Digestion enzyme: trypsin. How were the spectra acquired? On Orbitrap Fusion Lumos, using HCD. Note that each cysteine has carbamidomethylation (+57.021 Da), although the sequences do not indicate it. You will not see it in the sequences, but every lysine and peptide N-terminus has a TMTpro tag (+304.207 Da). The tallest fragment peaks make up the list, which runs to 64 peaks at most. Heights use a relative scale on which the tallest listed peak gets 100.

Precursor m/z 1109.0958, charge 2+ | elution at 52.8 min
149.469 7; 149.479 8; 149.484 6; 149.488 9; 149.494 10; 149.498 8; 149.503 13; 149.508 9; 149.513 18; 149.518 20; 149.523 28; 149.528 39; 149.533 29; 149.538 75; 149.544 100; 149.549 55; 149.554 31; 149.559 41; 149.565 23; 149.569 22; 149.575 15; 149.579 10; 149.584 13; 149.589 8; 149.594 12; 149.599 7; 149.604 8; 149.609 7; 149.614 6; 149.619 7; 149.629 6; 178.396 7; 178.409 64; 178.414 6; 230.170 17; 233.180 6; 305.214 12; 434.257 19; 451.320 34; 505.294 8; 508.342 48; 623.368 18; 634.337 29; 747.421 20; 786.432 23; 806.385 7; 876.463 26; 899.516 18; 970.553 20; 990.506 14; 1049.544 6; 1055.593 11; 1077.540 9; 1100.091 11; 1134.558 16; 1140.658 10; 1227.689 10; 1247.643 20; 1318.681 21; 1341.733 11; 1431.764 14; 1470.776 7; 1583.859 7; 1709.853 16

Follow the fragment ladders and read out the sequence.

The 2+ precursor at m/z 1109.0958 corresponds to a neutral mass of 2216.177 Da.

Series: y; read from: C-terminus; start: water plus a proton (19.018):
y1 451.320: +432.302 = K(+304.21)
y2 508.342: +57.022 = G
y3 623.368: +115.026 = D
y4 786.432: +163.064 = Y
y5 899.516: +113.084 = L/I
y6 970.553: +71.037 = A
y8 1140.658: +170.105 = a gap, perhaps A + V, or G + L/I
y9 1227.689: +87.031 = S
y10 1341.733: +114.044 = N
y11 1470.776: +129.043 = E
y12 1583.859: +113.083 = L/I
What remains between the final y ion and the whole peptide (MH+)? 633.33 = a gap of unknown composition

The b ions, taken from the N-terminus, build up from a proton (1.007):
b1 434.257: +433.250 = E with the terminal +304.21
b2 505.294: +71.037 = A
b3 634.337: +129.043 = E
b4 747.421: +113.084 = L/I
b5 876.463: +129.042 = E
b6 990.506: +114.043 = N
b7 1077.540: +87.034 = S
b8 1134.558: +57.018 = G
b9 1247.643: +113.085 = L/I
b10 1318.681: +71.038 = A
b11 1431.764: +113.083 = L/I
b13 1709.853: +278.089 = a gap, perhaps D + Y, or F + M, or M + M(+15.99)
MH+ - H2O - last b ion: 489.32 = a gap, perhaps G + K(+304.21)

The peptide in the match is EAELENSGLALYDGK, at 2216.182 Da by calculation. Caveat: nothing in these steps tells L from I.

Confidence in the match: 99%
Identified fragments: 451.320 [y1]; 508.342 [y2]; 623.368 [y3]; 786.432 [y4]; 899.516 [y5]; 970.553 [y6]; 1140.658 [y8]; 1227.689 [y9]; 1341.733 [y10]; 1470.776 [y11]; 1583.859 [y12]; 434.257 [b1]; 505.294 [b2]; 634.337 [b3]; 747.421 [b4]; 876.463 [b5]; 990.506 [b6]; 1077.540 [b7]; 1134.558 [b8]; 1247.643 [b9]; 1318.681 [b10]; 1431.764 [b11]; 1709.853 [b13]; 1049.544 [a7]; 1100.091 [prec-H2O++]; 305.214 [whole tag]